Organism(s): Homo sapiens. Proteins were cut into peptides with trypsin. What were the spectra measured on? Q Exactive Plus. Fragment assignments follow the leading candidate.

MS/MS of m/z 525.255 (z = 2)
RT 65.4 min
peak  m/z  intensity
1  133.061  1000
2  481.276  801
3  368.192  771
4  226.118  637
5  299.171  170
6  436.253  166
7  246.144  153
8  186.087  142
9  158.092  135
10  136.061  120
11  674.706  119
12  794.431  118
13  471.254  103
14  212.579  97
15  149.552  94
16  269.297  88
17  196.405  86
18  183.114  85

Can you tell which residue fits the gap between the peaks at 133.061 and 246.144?
Peak-to-peak difference 113.083; matches leucine or isoleucine (L/I), residue mass 113.084.

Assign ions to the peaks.
133.061 [y1] | 481.276 [b5-98] | 368.192 [b4-98] | 226.118 [PQ internal] | 299.171 [b3] | 246.144 [y2] | 186.087 [b2] | 158.092 [a2] | 471.254 [y4]

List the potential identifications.
NAIS(+79.97)LPQLN - 99%

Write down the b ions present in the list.
b2 and b3.

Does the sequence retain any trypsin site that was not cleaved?
There are none.

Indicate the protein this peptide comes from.
Cdc42 effector protein 1 (CDC42EP1, Q00587), residues 118 to 126.

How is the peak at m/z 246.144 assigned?
mz=246.144; ion=y2; description=the last 2 residues (LN), charge 1+